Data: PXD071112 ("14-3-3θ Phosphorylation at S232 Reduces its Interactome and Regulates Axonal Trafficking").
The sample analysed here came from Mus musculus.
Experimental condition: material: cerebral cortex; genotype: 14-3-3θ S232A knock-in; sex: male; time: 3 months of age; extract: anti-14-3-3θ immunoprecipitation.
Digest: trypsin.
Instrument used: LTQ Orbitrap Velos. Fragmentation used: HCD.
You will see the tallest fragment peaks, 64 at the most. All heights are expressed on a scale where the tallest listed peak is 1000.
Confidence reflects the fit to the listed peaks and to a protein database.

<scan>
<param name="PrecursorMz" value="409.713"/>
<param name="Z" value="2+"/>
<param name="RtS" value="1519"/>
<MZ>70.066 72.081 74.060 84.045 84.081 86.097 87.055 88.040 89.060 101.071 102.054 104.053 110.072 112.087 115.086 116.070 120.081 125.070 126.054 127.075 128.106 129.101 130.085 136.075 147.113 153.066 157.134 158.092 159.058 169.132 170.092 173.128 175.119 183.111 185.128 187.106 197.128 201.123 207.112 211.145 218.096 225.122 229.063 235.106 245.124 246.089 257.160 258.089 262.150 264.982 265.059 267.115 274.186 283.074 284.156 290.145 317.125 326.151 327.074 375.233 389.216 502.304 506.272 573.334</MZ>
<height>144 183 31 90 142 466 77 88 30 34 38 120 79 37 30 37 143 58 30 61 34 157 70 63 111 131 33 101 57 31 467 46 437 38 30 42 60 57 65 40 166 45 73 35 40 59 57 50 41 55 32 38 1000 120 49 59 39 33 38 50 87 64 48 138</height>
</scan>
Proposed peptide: NMALDVR [confident, 98%]
Formula: C33H59N11O11S | Intensity explained: 51% | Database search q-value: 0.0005 | Neutral mass: 817.411 Da | Residues the ladder does not order: N1-M2
Assigned peaks: y1 at 175.12 | y2 at 274.19 | y3 at 389.22 | y4 at 502.30 | y5 at 573.33 | b2 at 246.09 | b3 at 317.13 | y1-NH3 at 158.09 | y2-NH3 at 257.16 | b2-NH3 at 229.06 | a1 at 87.06 | a2 at 218.10 | AL-CO internal at 157.13 | AL internal at 185.13 | immonium V at 72.08 | immonium L/I at 86.10 | immonium D at 88.04 | immonium M at 104.05 | immonium R-NH3 at 112.09